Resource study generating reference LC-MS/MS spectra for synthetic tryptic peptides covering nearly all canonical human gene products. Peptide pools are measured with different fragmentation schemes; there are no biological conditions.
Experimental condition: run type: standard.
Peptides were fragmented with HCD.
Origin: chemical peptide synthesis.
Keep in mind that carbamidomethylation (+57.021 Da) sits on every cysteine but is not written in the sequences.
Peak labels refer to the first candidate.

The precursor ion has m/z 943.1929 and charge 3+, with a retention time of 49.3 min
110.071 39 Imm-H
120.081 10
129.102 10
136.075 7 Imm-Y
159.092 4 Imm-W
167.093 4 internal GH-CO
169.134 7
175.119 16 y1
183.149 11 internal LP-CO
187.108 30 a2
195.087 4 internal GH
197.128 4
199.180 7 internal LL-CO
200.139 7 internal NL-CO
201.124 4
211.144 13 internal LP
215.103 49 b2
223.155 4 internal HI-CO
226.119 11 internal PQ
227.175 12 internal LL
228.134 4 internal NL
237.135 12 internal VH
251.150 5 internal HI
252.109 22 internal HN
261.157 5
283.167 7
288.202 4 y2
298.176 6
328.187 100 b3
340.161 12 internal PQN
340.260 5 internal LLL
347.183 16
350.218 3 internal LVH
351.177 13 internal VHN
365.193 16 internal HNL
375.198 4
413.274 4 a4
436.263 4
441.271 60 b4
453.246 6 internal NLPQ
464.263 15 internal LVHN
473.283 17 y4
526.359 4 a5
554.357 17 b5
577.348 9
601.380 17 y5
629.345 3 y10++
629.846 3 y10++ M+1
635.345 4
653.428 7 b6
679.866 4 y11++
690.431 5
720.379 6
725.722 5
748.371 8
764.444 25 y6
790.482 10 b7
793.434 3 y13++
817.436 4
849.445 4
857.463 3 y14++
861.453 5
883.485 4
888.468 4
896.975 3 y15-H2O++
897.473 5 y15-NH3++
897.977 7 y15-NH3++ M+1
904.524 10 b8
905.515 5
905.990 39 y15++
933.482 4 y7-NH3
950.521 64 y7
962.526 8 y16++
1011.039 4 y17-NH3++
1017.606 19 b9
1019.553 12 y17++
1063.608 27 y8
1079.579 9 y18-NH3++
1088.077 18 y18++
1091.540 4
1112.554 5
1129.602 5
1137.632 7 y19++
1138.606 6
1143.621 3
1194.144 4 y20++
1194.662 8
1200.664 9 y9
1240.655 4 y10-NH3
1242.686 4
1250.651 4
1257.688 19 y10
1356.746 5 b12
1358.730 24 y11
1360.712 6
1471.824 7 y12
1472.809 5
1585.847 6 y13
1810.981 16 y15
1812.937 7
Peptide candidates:
* DVLLLVHNLPQNLTGHIWYKGQIR (0.99)
Mods: none; Chemical formula: C131H207N37O33; Theoretical neutral mass: 2826.5657 Da; Mass error: -3.1 ppm; Bonds covered: 21 of 23; Precursor neutral mass: 2826.557 Da